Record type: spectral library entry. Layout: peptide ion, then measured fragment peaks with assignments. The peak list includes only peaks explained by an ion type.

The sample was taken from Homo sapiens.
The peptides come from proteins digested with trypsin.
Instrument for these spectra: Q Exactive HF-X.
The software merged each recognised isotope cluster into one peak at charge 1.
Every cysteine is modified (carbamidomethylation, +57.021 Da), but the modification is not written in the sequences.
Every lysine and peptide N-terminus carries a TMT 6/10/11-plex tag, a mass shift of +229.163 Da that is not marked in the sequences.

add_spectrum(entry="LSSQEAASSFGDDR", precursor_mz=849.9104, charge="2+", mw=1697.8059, mz=[112.087, 120.081, 158.093, 175.119, 230.171, 273.120, 290.147, 315.260, 343.255, 402.293, 430.288, 445.169, 517.320, 592.238, 617.384, 645.379, 746.427, 774.422, 783.330, 845.459, 916.496, 925.404, 1003.529], int=[6, 10, 9, 66, 78, 10, 100, 25, 31, 4, 17, 5, 9, 4, 6, 13, 6, 31, 5, 22, 6, 5, 7], ann=["immonium R-NH3", "immonium F", "y1-NH3", "y1", "whole tag", "y2-NH3", "y2", "a1", "b1", "a2", "b2", "y4-NH3", "b3", "y5-NH3", "a4", "b4", "a5", "b5", "y7", "b6", "b7", "y9", "b8"])
Confidence: 0.99

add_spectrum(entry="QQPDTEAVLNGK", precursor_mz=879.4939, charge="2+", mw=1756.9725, mz=[230.171, 330.235, 358.230, 376.277, 433.298, 458.294, 486.289, 547.342, 660.426, 698.369, 759.495, 999.498, 1060.623, 1098.567], int=[100, 27, 74, 22, 25, 22, 62, 27, 27, 23, 11, 17, 14, 13], ann=["whole tag", "a1", "b1", "y1", "y2", "a2", "b2", "y3", "y4", "b4", "y5", "b7", "y8", "b8"])
Confidence: 0.99